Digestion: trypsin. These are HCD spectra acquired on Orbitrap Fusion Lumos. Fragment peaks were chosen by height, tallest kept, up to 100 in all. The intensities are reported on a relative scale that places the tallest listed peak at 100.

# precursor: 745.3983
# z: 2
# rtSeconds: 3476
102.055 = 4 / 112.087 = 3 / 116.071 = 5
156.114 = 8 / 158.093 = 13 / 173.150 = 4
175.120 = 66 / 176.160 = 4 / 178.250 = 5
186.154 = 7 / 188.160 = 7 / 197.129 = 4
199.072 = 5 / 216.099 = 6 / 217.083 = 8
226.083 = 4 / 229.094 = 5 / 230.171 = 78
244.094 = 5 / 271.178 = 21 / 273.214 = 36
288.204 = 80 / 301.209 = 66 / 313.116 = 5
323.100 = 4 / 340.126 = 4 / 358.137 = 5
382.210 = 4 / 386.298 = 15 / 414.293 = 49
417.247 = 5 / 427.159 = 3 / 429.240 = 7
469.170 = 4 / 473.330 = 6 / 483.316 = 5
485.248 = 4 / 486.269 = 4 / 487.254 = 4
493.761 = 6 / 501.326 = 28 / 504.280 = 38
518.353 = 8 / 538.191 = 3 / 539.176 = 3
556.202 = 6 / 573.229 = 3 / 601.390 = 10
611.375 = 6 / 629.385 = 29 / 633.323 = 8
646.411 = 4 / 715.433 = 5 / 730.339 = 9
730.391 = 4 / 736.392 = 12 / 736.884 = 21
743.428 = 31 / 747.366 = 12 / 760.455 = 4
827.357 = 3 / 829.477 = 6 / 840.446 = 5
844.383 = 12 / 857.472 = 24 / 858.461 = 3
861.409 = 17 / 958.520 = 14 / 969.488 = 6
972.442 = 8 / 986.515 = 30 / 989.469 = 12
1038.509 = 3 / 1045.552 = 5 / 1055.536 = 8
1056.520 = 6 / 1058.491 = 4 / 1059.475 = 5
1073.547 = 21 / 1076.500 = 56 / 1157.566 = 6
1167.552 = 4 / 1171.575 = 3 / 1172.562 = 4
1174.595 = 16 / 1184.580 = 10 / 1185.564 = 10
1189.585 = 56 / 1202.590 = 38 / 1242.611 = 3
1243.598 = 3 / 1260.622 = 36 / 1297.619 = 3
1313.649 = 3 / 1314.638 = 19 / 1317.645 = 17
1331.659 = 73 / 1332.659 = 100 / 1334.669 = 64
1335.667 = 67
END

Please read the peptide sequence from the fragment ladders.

The precursor at m/z 745.3983, charge 2+, has a neutral mass of 1488.782 Da.

y ions in order from the C-terminus, measured from water plus a proton (19.018):
y1 175.120: +156.102 = R
y2 288.204: +113.084 = L/I
y3 417.247: +129.043 = E
y4 504.280: +87.033 = S
y5 633.323: +129.043 = E
y6 747.366: +114.043 = N
y7 861.409: +114.043 = N
y8 989.469: +128.060 = Q
y9 1076.500: +87.031 = S
y10 1189.585: +113.085 = L/I
MH+ exceeds the last y ion by 300.20, corresponding to A with the terminal +229.16

b series, N-terminal residue first, counted from a proton (1.007):
b1 301.209: +300.202 = A with the terminal +229.16
b2 414.293: +113.084 = L/I
b3 501.326: +87.033 = S
b4 629.385: +128.059 = Q
b5 743.428: +114.043 = N
b6 857.472: +114.044 = N
b7 986.515: +129.043 = E
b8 1073.547: +87.032 = S
b9 1202.590: +129.043 = E
What remains between the final b ion and the whole peptide (MH+, less water)? 269.19 = a gap that could be L/I + R

Matched to (tmt)-ALSQNNESEIR, 1488.774 Da calc. These steps cannot tell L from I.

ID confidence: 0.99
Annotation: Imm-E = 102.055, Imm-R-NH3 = 112.087, y1-NH3 = 158.093, y1 = 175.120, int(ES-H2O) = 199.072, int(SQ) = 216.099, int(ES) = 217.083, int(NE-H2O) = 226.083, int(NN) = 229.094, cleaved tag = 230.171, int(NE) = 244.094, y2-NH3 = 271.178, a1 = 273.214, y2 = 288.204, b1 = 301.209, int(NNE-H2O) = 340.126, int(NNE) = 358.137, a2 = 386.298, b2 = 414.293, y3 = 417.247, a3 = 473.330, b3-H2O = 483.316, y4-H2O = 486.269, y4-NH3 = 487.254, b3 = 501.326, y4 = 504.280, a4 = 601.390, b4-H2O = 611.375, b4 = 629.385, y5 = 633.323, a5 = 715.433, y6-NH3 = 730.339, precursor-H2O²⁺ = 736.392, precursor-NH3²⁺ = 736.884, b5 = 743.428, y6 = 747.366, a6 = 829.477, b6-NH3 = 840.446, y7-NH3 = 844.383, b6 = 857.472, y7 = 861.409, a7 = 958.520, b7-NH3 = 969.488, y8-NH3 = 972.442, b7 = 986.515, y8 = 989.469, a8 = 1045.552, b8-H2O = 1055.536, b8-NH3 = 1056.520, y9-H2O = 1058.491, y9-NH3 = 1059.475, b8 = 1073.547, y9 = 1076.500, y10-H2O = 1171.575, y10-NH3 = 1172.562, a9 = 1174.595, b9-H2O = 1184.580, b9-NH3 = 1185.564, y10 = 1189.585, b9 = 1202.590